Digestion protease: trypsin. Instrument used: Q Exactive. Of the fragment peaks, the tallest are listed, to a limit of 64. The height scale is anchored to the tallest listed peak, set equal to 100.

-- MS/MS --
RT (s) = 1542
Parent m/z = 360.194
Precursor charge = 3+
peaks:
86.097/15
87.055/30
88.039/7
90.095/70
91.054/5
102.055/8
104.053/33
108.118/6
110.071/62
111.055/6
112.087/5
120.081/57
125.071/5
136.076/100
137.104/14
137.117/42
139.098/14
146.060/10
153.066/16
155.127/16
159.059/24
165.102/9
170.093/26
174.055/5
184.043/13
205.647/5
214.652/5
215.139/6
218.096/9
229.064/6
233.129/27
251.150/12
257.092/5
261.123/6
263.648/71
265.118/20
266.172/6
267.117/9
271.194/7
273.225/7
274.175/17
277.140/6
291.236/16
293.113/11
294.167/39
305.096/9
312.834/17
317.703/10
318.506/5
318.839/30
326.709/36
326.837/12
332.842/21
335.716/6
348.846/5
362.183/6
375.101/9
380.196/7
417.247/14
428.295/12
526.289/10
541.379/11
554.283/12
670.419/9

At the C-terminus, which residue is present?
That is lysine (K).

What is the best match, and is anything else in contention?
1. NMYELHK(+8)K(+8) (almost certain)

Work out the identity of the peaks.
86.10 [L/I immonium], 87.06 [a1], 102.06 [E immonium], 104.05 [M immonium], 110.07 [H immonium], 136.08 [Y immonium], 137.12 [y1-H2O], 155.13 [y1], 214.65 [y3 2+], 218.10 [a2], 229.06 [b2-NH3], 271.19 [y4 2+], 273.23 [y2-H2O], 291.24 [y2], 326.71 [y5-H2O 2+], 335.72 [y5 2+], 362.18 [internal-ELH-H2O], 380.20 [internal-ELH], 417.25 [y6 2+], 428.30 [y3], 541.38 [y4], 670.42 [y5]

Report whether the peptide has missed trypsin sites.
The peptide contains none.